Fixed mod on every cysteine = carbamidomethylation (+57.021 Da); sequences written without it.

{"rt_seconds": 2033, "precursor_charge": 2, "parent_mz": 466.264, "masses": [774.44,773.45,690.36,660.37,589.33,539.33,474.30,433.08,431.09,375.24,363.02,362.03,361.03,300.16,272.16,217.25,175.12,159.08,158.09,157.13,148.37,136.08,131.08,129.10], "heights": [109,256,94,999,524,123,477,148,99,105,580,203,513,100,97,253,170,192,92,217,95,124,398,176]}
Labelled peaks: 175.12 = y1 +R | 375.24 = y3 +VT | 474.30 = y4 +V | 589.33 = y5 +D | 660.37 = y6 +A | 773.45 = y7 +I | 159.08 = b2 +SA | 272.16 = b3 +I | 158.09 = y1-NH3 | 131.08 = a2 | 300.16 = IAD internal
Best candidate: SAIADVVTR
ID confidence: firm
Calculated monoisotopic mass: 930.5134 Da
Cleavages seen: 6 of 8
Protein match: 60S ribosomal protein L31 (RPL31, A0A229YCT2)
Position in protein: 14-22
Organism: Aspergillus fumigatus
Order not fixed by the main ion series: S1-A2, V7-T8

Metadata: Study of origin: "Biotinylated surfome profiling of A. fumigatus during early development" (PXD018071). The sample derives from Aspergillus fumigatus CEA10. The sample: strain: CEA10; extract: SDS buffer extract. Digested with trypsin. The instrument was Q Exactive HF.